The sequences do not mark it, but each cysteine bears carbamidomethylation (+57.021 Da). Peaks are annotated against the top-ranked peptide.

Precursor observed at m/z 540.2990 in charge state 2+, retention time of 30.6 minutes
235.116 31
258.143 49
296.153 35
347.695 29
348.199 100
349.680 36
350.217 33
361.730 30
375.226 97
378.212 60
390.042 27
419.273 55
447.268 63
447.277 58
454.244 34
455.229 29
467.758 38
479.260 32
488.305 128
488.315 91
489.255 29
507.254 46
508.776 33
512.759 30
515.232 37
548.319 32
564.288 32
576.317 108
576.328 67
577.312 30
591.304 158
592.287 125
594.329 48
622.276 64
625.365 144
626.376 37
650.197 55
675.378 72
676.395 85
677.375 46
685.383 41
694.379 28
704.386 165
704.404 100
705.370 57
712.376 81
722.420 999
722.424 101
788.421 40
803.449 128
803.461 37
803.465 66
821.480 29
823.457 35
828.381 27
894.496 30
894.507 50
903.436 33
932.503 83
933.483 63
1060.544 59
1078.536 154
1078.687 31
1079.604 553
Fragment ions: {"375.226": "y3", "488.305": "y4", "625.365": "y5", "722.420": "y6", "821.480": "y7", "455.229": "b4", "592.287": "b5", "705.370": "b6", "933.483": "b8", "258.143": "y2-H2O", "704.404": "y6-H2O", "803.465": "y7-H2O", "677.375": "a6", "350.217": "int. HLV", "447.268": "int. VPHL", "479.260": "int. HLVE", "576.317": "int. PHLVE"}
Possible identities:
- [Gln->pyro-Glu]-QFVPHLVEK, 99%
Elemental formula: C52H78N12O13; Monoisotopic mass: 1078.5811 Da; Error: +2.1 ppm; Share of listed intensity explained: 41%; Cleavages seen: 6 of 8; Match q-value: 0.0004; From protein: NifU family protein (D1631_16100, A0A3M7L5M2); Position in protein: 278-286; Neutral mass: 1078.583 Da; Order not shown by the fragments: Q1-F2, V7-E8

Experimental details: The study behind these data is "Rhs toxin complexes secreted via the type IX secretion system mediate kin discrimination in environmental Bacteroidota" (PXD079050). The origin of the sample is Chryseobacterium nematophagum. Sample details: material: culture supernatant (secreted proteins); time: overnight culture; extract: TCA precipitation. Proteolysis: trypsin. The spectra were recorded on timsTOF HT.